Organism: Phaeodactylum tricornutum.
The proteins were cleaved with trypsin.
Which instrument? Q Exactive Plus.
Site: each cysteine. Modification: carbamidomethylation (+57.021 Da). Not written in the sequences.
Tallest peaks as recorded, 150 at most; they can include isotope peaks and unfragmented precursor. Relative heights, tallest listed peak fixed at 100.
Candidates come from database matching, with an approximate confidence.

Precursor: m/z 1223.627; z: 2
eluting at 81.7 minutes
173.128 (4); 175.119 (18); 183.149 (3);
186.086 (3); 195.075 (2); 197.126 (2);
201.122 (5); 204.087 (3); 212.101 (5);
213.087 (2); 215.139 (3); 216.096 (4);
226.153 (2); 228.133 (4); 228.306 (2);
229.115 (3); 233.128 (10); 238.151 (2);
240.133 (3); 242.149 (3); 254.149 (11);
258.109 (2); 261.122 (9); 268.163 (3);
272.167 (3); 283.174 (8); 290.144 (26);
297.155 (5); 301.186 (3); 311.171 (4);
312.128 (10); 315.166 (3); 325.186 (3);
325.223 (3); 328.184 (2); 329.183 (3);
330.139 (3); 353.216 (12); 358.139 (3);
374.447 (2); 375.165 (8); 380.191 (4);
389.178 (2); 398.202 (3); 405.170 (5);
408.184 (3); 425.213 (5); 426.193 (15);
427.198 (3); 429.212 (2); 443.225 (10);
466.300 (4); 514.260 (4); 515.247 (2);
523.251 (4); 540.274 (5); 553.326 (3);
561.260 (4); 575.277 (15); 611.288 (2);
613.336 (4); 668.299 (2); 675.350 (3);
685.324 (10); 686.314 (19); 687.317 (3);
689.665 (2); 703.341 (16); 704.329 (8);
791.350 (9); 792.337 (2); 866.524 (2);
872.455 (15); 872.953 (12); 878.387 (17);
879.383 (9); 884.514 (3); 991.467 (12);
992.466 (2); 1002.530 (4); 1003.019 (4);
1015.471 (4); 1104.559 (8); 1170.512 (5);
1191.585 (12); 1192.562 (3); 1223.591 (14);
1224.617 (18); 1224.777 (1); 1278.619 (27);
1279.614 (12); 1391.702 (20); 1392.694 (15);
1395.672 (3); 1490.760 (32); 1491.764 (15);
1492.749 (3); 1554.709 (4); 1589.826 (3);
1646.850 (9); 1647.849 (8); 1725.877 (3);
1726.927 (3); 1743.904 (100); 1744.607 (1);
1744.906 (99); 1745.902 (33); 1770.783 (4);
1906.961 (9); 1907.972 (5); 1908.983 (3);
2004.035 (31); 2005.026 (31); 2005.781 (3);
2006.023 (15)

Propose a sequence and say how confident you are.
AGSINPYPGVVISSLLSSEGIDDR
Est. probability: 0.99
Competing matches: n/a

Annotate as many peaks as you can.
175.12: y1, 290.14: y2, 405.17: y3, 575.28: y5, 704.33: y6, 791.35: y7, 878.39: y8, 991.47: y9, 1104.56: y10, 1191.59: y11, 1278.62: y12, 1391.70: y13, 1490.76: y14, 1589.83: y15, 1646.85: y16, 1743.90: y17, 872.46: y17++, 1906.96: y18, 2004.04: y19, 1002.53: y19++, 216.10: b3, 329.18: b4, 443.23: b5, 540.27: b6, 703.34: b7, 311.17: b4-H2O, 425.21: b5-H2O, 426.19: b5-NH3, 523.25: b6-NH3, 685.32: b7-H2O, 686.31: b7-NH3, 1725.88: b18-NH3, 301.19: a4, 173.13: internal SI-CO, 201.12: internal SI, 212.10: internal NP, 228.13: internal IN, 233.13: internal PY-CO, 254.15: internal PGV, 261.12: internal PY, 297.16: internal SIN-H2O, 315.17: internal SIN, 325.19: internal INP, 353.22: internal PGVV, 375.17: internal NPY, 466.30: internal PGVVI, 613.34: internal PYPGVV, 427.20: b5-NH3 isotope, 687.32: b7-NH3 isotope, 872.95: y17++ isotope, 879.38: y8 isotope, 992.47: y9 isotope, 1279.61: y12 isotope, 1392.69: y13 isotope, 1491.76: y14 isotope, 1647.85: y16 isotope, 1744.91: y17 isotope, 1745.90: y17 2nd isotope, 1907.97: y18 isotope, 1908.98: y18 2nd isotope, 2005.03: y19 isotope, 2006.02: y19 2nd isotope

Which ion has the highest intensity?
The peak at m/z 1743.904 comes from y17, that is, the last 17 residues (PGVVISSLLSSEGIDDR), charge 1+.